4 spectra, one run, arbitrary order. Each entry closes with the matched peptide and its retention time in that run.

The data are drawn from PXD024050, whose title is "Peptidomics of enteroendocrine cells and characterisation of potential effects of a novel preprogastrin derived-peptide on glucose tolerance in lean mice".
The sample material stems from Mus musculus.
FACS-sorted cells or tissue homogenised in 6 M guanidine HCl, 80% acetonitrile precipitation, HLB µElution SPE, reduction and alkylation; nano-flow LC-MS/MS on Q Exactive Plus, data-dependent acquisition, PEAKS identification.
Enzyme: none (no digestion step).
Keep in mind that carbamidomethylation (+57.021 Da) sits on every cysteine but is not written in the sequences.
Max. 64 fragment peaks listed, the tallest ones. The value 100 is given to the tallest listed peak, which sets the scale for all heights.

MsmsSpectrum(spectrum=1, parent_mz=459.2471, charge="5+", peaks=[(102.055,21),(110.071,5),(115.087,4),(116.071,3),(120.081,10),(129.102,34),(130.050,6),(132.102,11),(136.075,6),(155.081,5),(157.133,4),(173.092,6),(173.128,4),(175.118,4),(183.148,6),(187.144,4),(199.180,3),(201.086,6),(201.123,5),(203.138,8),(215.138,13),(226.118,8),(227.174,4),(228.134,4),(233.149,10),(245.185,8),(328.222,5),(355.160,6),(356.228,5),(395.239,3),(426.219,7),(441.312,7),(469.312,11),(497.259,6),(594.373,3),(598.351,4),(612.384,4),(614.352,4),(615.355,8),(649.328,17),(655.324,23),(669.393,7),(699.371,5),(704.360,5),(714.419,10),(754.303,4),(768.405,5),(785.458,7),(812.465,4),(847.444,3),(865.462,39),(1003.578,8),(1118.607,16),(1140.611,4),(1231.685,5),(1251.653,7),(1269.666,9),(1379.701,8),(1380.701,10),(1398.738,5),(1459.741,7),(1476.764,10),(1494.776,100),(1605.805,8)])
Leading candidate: KINLEAEPQEFKPIGTAHNR
P(correct): 0.99
Matched peaks: 102.055: imm E, 110.071: imm H, 120.081: imm F, 155.081: int(TA-H2O), 173.092: int(TA), 175.118: y1, 201.086: int(EA), 226.118: int(PQ), 228.134: int(IN), 355.160: int(EPQ), 356.228: b3, 426.219: y3, 469.312: b4, 497.259: y4, 598.351: b5, 655.324: y6, 669.393: b6, 699.371: y12^2, 768.405: y7, 847.444: y8-H2O, 865.462: y8, 1251.653: y11-H2O, 1269.666: y11, 1380.701: y12-NH3, 1476.764: y13-H2O, 1494.776: y13, 1605.805: y14-H2O
RT: 61.5 min

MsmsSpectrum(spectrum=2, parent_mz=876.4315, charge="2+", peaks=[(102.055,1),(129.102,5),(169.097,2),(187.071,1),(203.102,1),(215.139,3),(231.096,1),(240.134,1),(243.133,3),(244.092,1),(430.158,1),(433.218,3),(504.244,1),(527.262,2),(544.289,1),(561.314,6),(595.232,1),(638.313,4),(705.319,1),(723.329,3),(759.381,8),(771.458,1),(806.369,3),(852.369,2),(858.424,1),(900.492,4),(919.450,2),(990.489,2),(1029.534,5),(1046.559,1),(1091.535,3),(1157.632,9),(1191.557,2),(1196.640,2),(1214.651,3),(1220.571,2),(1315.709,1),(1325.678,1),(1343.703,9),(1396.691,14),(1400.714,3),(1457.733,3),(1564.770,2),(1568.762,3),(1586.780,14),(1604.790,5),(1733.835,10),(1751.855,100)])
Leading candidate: RFEKPLEEKGEGGEF
P(correct): 0.99
Matched peaks: 102.055: imm E, 244.092: int(GEG), 433.218: b3, 544.289: b4-NH3, 561.314: b4, 595.232: y6, 705.319: y7-H2O, 723.329: y7, 771.458: b6, 852.369: y8, 900.492: b7, 1029.534: b8, 1157.632: b9, 1191.557: y11, 1196.640: b10-H2O, 1214.651: b10, 1325.678: b11-H2O, 1343.703: b11, 1400.714: b12, 1457.733: b13, 1568.762: b14-H2O, 1586.780: b14, 1751.855: precursor
RT: 59.7 min

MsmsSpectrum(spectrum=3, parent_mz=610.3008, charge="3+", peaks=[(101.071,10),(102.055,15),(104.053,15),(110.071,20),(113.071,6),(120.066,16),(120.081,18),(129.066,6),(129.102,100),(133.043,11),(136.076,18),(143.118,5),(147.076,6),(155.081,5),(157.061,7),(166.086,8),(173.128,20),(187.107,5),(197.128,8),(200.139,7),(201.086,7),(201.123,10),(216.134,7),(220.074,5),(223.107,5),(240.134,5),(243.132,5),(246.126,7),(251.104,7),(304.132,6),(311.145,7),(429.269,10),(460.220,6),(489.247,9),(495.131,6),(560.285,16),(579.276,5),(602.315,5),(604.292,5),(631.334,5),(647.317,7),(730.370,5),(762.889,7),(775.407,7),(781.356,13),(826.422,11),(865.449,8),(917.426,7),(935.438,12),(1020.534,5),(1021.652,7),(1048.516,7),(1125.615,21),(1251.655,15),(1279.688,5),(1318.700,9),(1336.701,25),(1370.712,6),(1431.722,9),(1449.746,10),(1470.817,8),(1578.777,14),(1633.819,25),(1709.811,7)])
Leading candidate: CSKLASKCLAMKAEMT
P(correct): 0.99
Matched peaks: 102.055: y1-H2O, 104.053: imm M, 120.066: y1, 133.043: a1, 220.074: a2, 251.104: y2, 460.220: int(MKAE), 489.247: b4, 560.285: b5, 579.276: y5, 604.292: precursor-H2O^3, 647.317: b6, 775.407: b7, 781.356: y7, 826.422: y15-NH3^2, 917.426: b8-H2O, 935.438: b8, 1020.534: a9, 1048.516: b9, 1431.722: b13-H2O, 1449.746: b13, 1578.777: b14, 1709.811: b15
RT: 58.8 min

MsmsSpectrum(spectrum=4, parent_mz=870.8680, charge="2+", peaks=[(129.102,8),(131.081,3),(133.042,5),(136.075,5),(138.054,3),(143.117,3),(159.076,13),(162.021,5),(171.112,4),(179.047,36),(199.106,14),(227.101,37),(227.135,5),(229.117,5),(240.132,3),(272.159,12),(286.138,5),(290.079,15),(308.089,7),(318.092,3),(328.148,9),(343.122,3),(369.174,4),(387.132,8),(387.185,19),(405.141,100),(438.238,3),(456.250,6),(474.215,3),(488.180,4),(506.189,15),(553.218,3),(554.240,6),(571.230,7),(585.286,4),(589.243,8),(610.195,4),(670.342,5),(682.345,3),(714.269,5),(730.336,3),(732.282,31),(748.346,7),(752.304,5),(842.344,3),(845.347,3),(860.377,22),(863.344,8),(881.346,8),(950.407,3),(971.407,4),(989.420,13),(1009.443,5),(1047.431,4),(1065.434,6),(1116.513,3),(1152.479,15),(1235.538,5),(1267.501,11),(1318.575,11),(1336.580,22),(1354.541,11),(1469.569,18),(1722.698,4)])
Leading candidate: TGIDSDYEKPETPEC
P(correct): 0.99
Matched peaks: 131.081: a2, 133.042: imm C(cam), 136.075: imm Y, 143.117: int(GI-CO), 159.076: b2, 171.112: int(GI), 179.047: y1, 199.106: int(TP), 227.101: int(PE), 229.117: int(ID), 272.159: b3, 286.138: int(GID), 290.079: y2-H2O, 308.089: y2, 318.092: int(DSD), 328.148: int(PET), 369.174: b4-H2O, 387.132: y3-H2O, 387.185: b4, 405.141: y3, 474.215: b5, 488.180: y4-H2O, 506.189: y4, 554.240: int(PETPE), 571.230: b6-H2O, 589.243: b6, 714.269: y6-H2O, 732.282: y6, 752.304: b7, 860.377: y7, 863.344: b8-H2O, 881.346: b8, 971.407: y8-H2O, 989.420: y8, 1009.443: b9, 1152.479: y9, 1235.538: b11, 1267.501: y10, 1318.575: b12-H2O, 1336.580: b12, 1354.541: y11, 1469.569: y12
RT: 43.7 min